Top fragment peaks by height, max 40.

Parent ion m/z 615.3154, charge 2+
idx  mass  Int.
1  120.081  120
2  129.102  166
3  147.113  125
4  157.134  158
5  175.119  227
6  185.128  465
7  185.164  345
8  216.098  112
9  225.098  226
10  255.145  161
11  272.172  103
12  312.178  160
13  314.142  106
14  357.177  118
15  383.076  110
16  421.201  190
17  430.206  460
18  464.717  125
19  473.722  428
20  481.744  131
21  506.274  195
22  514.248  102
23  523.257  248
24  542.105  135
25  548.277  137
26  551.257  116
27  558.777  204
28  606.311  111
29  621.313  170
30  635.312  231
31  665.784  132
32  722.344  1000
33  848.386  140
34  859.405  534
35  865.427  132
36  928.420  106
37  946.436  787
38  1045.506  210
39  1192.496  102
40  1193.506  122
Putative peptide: LAVSHSEFSPR
Probability correct: 0.99
PTMs: none; Mass error: -3.1 ppm; Matched intensity: 71%; Source protein: Elongator complex protein 1 (ELP1, O95163); Location: 515-525
Fragment assignments:
ion	m/z
y1	175.119
y2	272.172
y4	506.274
y5	635.312
y6	722.344
y7	859.405
y7 2+	430.206
y8	946.436
y8 2+	473.722
y9	1045.506
y9 2+	523.257
y10 2+	558.777
b2	185.128
y2-NH3	255.145
y7-H2O 2+	421.201
y8-H2O	928.420
y8-H2O 2+	464.717
y9-H2O 2+	514.248
a2	157.134
parent-H2O 2+	606.311
internal SH	225.098
immonium F	120.081

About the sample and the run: Organism: Homo sapiens. Recorded for this sample: run type: fraction series; strain: HEK293; material: cells; dose: 250 µg peptide; fraction: 06. Fragmentation technique: HCD.